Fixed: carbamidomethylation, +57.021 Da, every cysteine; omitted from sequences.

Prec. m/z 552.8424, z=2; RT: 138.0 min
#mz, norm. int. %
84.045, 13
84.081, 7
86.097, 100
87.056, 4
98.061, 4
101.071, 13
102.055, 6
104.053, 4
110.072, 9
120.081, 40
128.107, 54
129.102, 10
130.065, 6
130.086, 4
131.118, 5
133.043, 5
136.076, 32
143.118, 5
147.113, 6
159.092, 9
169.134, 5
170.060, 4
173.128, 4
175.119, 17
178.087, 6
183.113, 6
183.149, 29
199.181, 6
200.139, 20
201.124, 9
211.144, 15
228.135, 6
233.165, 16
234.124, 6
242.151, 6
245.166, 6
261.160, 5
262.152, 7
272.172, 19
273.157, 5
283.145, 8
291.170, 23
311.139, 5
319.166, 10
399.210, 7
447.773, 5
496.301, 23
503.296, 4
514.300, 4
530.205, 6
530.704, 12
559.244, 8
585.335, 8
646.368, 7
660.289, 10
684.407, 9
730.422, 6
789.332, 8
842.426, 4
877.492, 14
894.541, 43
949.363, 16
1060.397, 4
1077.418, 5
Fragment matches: 84.05 Imm-E-18, 86.10 Imm-L/I, 102.06 Imm-E, 175.12 y1, 183.15 a2, 211.14 b2, 272.17 y2, 447.77 y8(2+), 496.30 y9(2+), 514.30 y4, 585.34 y5, 684.41 y6, 894.54 y8
Best match: LPPLVALEPR
Assignment confidence: 99%
Monoisotopic mass: 1103.6703 Da | Precursor mass error: -0.0 ppm | Source protein: Inositol 1,4,5-trisphosphate receptor-interacting protein-like 2 (ITPRIPL2, Q3MIP1) | Location: 182-191 | Protein's organism: Homo sapiens | Measured neutral mass: 1103.670 Da

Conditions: The sample was prepared from Homo sapiens. Experimental condition: strain: OVISE; material: cultured cells; genotype: ARID1A mutant with tet-inducible wild-type ARID1A; treatment: doxycycline (ARID1A induction); dose: 1 µg/ml; time: 96 h; medium: RPMI 1640 with 10% fetal calf serum. Enzyme: trypsin. MS2 fragmentation method: HCD.